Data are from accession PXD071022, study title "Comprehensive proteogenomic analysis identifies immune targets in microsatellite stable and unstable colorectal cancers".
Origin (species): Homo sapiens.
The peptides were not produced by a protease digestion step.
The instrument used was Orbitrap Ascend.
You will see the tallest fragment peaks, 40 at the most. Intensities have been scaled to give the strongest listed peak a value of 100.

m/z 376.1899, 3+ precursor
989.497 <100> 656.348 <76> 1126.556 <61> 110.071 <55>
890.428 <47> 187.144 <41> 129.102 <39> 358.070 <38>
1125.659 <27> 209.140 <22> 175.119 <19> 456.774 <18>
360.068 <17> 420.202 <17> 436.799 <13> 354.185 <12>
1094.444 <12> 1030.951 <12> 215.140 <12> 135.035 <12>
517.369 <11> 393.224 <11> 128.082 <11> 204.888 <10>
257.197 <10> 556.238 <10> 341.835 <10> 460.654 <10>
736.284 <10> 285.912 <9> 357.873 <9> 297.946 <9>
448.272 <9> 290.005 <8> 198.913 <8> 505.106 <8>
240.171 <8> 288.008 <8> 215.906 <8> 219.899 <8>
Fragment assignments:
| m/z | ion |
|---|---|
| 175.119 | y1 +R |
| 420.202 | y3 +MN |
| 890.428 | y7 |
| 989.497 | y8 +V |
| 354.185 | b6 2+ |
| 209.140 | a2 |
| 1126.556 | precursor |
| 110.071 | imm H |
Possible sequences:
* HVQRADMNR: 0.95
Modifications: none
Chemical formula: C44H75N19O14S
Monoisotopic mass: 1125.5462 Da
Error: +1.5 ppm
Intensity explained: 40%
Backbone bonds with an ion: 4 of 8
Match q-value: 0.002
Protein match: Glucose-induced degradation protein 8 homolog (GID8, Q9NWU2)
Residues: 23-31
Protein's organism: Homo sapiens
Residues whose order the peaks leave open: Q3-D6, M7-N8